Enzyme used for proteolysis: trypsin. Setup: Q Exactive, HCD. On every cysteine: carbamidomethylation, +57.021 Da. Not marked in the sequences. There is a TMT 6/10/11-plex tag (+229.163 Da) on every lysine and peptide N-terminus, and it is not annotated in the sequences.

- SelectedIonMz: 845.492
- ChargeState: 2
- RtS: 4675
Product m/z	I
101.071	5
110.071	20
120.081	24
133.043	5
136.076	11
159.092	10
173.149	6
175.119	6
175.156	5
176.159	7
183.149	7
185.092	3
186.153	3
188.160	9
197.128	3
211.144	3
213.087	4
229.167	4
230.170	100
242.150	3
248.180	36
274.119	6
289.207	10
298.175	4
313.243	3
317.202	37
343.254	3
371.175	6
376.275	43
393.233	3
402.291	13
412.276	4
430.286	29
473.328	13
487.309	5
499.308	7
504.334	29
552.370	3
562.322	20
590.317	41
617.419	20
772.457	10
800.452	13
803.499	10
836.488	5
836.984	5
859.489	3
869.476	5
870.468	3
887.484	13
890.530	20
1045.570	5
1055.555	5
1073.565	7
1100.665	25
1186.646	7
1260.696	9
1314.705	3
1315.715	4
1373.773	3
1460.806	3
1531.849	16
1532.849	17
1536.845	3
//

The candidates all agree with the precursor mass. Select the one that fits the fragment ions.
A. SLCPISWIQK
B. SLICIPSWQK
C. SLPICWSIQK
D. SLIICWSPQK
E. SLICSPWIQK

Chosen: A (SLCPISWIQK).

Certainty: 0.99
Peak identities: 101.071 = immonium Q, 133.043 = immonium C(cam), 159.092 = immonium W, 183.149 = PI-CO internal, 211.144 = PI internal, 230.170 = tag ion, 242.150 = IQ internal, 274.119 = SW internal, 289.207 = a1, 298.175 = PIS internal, 317.202 = b1, 371.175 = LCP internal, 376.275 = y1, 402.291 = a2, 412.276 = b2-H2O, 430.286 = b2, 487.309 = y2-NH3, 504.334 = y2, 562.322 = a3, 590.317 = b3, 617.419 = y3, 772.457 = a5, 800.452 = b5, 803.499 = y4, 836.488 = precursor-H2O(2+), 836.984 = precursor-NH3(2+), 859.489 = a6, 869.476 = b6-H2O, 887.484 = b6, 890.530 = y5, 1045.570 = a7, 1055.555 = b7-H2O, 1073.565 = b7, 1100.665 = y7, 1186.646 = b8, 1260.696 = y8, 1314.705 = b9, 1315.715 = b9 isotope, 1373.773 = y9